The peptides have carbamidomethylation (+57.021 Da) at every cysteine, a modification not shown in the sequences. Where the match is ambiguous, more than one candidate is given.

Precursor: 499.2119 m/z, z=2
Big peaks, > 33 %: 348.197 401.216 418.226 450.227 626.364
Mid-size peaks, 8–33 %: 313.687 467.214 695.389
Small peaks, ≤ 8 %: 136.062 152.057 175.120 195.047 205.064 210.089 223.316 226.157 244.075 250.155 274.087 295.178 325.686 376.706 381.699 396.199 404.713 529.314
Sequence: M(ox)GS(ph)PKPER, probability 0.99
Error: -0.7 ppm; Backbone bonds with an ion: 5 of 7; From protein: Zinc finger CCCH domain-containing protein 18 (Zc3h18, Q0P678); Location: 861-868; Species: Mus musculus; Neutral mass: 996.409 Da; Order taken from the database: M1-G2, P6-E7
Explained peaks: y5+ (626.36), y3+ (401.22), y6-H3PO4++ (348.20), prec-H3PO4++ (450.23), prec-CH4SO++ (467.21), y6-H3PO4+ (695.39), y5++ (313.69), y7-H3PO4++ (376.71), y4+ (529.31), y1+ (175.12), b3-H3PO4+ (274.09), internal-PK (226.16), b2+ (205.06)

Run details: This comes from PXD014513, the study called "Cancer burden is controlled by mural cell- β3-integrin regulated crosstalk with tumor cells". Source organism: Mus musculus. The peptides result from digestion with trypsin. The measurements were made on Q Exactive Plus.